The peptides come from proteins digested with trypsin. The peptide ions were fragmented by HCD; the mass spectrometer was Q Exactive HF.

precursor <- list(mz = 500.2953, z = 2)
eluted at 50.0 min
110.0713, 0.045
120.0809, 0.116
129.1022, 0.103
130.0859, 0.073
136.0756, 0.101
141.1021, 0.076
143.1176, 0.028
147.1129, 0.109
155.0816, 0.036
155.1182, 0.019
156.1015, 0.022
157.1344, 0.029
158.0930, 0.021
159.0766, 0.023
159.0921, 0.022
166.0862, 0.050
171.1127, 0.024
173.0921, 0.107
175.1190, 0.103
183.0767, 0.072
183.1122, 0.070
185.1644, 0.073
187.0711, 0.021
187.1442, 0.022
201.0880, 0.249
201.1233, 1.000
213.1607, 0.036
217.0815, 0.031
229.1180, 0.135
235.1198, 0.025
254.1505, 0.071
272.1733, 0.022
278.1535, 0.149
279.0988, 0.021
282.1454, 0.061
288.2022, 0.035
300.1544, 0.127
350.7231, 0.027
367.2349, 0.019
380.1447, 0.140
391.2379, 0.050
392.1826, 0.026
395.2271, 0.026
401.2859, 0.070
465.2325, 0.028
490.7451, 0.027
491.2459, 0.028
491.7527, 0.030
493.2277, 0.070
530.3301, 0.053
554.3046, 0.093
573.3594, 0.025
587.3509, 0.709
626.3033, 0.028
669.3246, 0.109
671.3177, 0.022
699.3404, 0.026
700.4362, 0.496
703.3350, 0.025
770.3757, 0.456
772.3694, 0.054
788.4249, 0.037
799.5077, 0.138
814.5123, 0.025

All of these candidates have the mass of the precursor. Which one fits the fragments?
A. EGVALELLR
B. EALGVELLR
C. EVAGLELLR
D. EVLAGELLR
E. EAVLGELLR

E: EAVLGELLR.

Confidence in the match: confident
Identified fragments: 158.0930 (y1-NH3) | 173.0921 (a2) | 175.1190 (y1) | 183.0767 (b2-H2O) | 201.0880 (b2) | 282.1454 (b3-H2O) | 288.2022 (y2) | 300.1544 (b3) | 350.7231 (y6(2+)) | 395.2271 (b4-H2O) | 401.2859 (y3) | 530.3301 (y4) | 587.3509 (y5) | 700.4362 (y6) | 799.5077 (y7)